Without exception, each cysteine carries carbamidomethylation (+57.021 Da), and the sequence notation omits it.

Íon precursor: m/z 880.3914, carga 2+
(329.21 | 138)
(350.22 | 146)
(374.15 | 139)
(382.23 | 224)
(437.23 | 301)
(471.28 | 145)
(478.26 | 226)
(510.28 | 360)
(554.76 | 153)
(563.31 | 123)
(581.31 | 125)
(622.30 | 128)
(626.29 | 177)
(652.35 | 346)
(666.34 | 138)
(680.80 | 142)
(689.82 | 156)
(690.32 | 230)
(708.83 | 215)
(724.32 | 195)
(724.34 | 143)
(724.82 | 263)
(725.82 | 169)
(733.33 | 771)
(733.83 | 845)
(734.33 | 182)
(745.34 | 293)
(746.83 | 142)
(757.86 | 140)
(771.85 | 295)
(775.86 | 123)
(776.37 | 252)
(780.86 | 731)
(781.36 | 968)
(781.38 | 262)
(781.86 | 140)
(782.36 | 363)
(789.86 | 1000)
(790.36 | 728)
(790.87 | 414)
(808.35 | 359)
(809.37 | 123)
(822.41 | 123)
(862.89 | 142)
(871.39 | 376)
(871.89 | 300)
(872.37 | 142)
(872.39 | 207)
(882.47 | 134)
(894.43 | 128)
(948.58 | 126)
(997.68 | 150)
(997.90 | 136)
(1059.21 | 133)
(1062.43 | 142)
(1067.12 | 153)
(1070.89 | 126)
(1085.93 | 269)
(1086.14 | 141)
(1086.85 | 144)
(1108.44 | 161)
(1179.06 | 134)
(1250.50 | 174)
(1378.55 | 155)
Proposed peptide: GKYEGSGEDGGAAAQSLY
Probability: 99%
Runners-up: none found
Mods: none
Theoretical neutral mass: 1758.7697 Da
Explained intensity: 33%
Protein: Fructose-bisphosphate aldolase C (ALDOC, P09972)
Residues: 341-358
Taxon: Homo sapiens
Residues the ladder does not order: G1-E4, G5-S6, G7-E8, D9-A12
Annotated peaks:
(329.21 | 138) = ?
(350.22 | 146) = ?
(374.15 | 139) = ?
(382.23 | 224) = y3
(437.23 | 301) = ?
(471.28 | 145) = ?
(478.26 | 226) = b4
(510.28 | 360) = y4
(554.76 | 153) = ?
(563.31 | 123) = y5-18
(581.31 | 125) = y5
(622.30 | 128) = b6
(626.29 | 177) = ?
(652.35 | 346) = y6
(666.34 | 138) = ?
(680.80 | 142) = ?
(689.82 | 156) = ?
(690.32 | 230) = ?
(708.83 | 215) = ?
(724.32 | 195) = ?
(724.34 | 143) = ?
(724.82 | 263) = ?
(725.82 | 169) = ?
(733.33 | 771) = b16(2+)
(733.83 | 845) = ?
(734.33 | 182) = ?
(745.34 | 293) = ?
(746.83 | 142) = ?
(757.86 | 140) = ?
(771.85 | 295) = ?
(775.86 | 123) = ?
(776.37 | 252) = ?
(780.86 | 731) = ?
(781.36 | 968) = ?
(781.38 | 262) = ?
(781.86 | 140) = ?
(782.36 | 363) = ?
(789.86 | 1000) = b17(2+)
(790.36 | 728) = b8-18
(790.87 | 414) = ?
(808.35 | 359) = b8
(809.37 | 123) = b8 iso1
(822.41 | 123) = ?
(862.89 | 142) = ?
(871.39 | 376) = precursor-18(2+)
(871.89 | 300) = ?
(872.37 | 142) = ?
(872.39 | 207) = ?
(882.47 | 134) = ?
(894.43 | 128) = ?
(948.58 | 126) = ?
(997.68 | 150) = ?
(997.90 | 136) = ?
(1059.21 | 133) = ?
(1062.43 | 142) = ?
(1067.12 | 153) = ?
(1070.89 | 126) = ?
(1085.93 | 269) = ?
(1086.14 | 141) = ?
(1086.85 | 144) = ?
(1108.44 | 161) = b12
(1179.06 | 134) = ?
(1250.50 | 174) = b14
(1378.55 | 155) = b15

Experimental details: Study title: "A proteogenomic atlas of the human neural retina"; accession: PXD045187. Organism(s): Homo sapiens. Proteogenomic atlas of the healthy human neural retina, combining long-read RNA sequencing, whole-genome sequencing and shotgun proteomics to find novel transcript and protein isoforms. Neural retina from three donors without visual impairment was digested with several proteases to maximise coverage and searched against a custom database of predicted novel open reading frames. The sample: material: neural retina; clinical group: healthy (no visual impairment). The protease here was chymotrypsin. Acquisition instrument: timsTOF Pro 2. Expect fragment mass errors of up to 0.5 m/z.